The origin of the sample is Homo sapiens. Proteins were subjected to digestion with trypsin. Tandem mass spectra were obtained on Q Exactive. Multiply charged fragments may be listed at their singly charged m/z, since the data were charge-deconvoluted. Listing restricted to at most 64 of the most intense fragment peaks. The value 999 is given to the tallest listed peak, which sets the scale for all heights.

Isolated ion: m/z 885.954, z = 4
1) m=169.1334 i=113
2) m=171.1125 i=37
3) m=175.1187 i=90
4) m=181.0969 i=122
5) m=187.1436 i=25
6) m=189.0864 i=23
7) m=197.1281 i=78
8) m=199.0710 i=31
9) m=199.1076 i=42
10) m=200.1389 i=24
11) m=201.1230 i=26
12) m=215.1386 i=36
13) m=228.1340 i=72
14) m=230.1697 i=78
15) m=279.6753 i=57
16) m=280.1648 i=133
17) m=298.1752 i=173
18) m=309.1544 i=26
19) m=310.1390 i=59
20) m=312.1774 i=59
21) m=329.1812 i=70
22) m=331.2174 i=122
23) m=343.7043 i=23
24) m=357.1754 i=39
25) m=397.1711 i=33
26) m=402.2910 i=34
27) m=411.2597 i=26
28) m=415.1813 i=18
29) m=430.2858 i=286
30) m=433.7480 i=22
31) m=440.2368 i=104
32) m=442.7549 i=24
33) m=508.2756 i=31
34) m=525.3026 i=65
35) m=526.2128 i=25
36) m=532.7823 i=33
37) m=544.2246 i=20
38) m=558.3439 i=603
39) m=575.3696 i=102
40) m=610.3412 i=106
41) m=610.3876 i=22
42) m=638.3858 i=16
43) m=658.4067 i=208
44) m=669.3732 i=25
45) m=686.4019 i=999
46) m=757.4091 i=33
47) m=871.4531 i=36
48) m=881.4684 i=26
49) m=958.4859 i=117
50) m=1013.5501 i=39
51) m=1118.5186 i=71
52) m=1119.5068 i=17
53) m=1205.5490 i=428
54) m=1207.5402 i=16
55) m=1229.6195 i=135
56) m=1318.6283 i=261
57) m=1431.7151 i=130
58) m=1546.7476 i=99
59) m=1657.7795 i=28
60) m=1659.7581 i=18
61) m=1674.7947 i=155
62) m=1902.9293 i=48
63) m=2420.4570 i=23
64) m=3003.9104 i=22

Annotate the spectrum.
m/z 169.1334: int(PV-CO)
m/z 171.1125: int(AV)
m/z 175.1187: y1
m/z 181.0969: int(PT-H2O)
m/z 187.1436: int(TI-CO)
m/z 197.1281: int(PV)
m/z 199.1076: int(PT)
m/z 200.1389: int(VQ-CO)
m/z 201.1230: int(VT)
m/z 215.1386: int(TI)
m/z 228.1340: int(VQ)
m/z 230.1697: intact tag
m/z 280.1648: int(PVT-H2O)
m/z 298.1752: int(PVT)
m/z 312.1774: y2
m/z 329.1812: int(TIN)
m/z 331.2174: b1
m/z 357.1754: int(IQD)
m/z 402.2910: a2
m/z 411.2597: int(PVTI)
m/z 415.1813: int(PTES)
m/z 430.2858: b2
m/z 440.2368: y3
m/z 525.3026: int(PVTIN)
m/z 544.2246: int(PTESE)
m/z 558.3439: b3
m/z 610.3412: y5
m/z 638.3858: int(PVTINI)
m/z 658.4067: a4
m/z 669.3732: b4-NH3
m/z 686.4019: b4
m/z 757.4091: y6
m/z 871.4531: y7
m/z 958.4859: y8
m/z 1013.5501: b7
m/z 1118.5186: y9
m/z 1205.5490: y10
m/z 1229.6195: b9
m/z 1318.6283: y11
m/z 1431.7151: y12
m/z 1546.7476: y13
m/z 1657.7795: y14-NH3
m/z 1674.7947: y14

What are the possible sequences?
[+229.1629]-TVQQPTESEPVTINIQDLLSC[+57.0215]SNFAVQHR, probability 0.99

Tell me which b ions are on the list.
b1, b2, b3, b4, b7 and b9.

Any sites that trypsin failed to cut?
None present.

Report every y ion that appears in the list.
y1, y2, y3, y5, y6, y7, y8, y9, y10, y11, y12, y13 and y14.

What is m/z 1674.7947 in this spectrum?
At m/z 1674.7947: y14, corresponding to the last 14 residues (QDLLSCSNFAVQHR), charge 1+.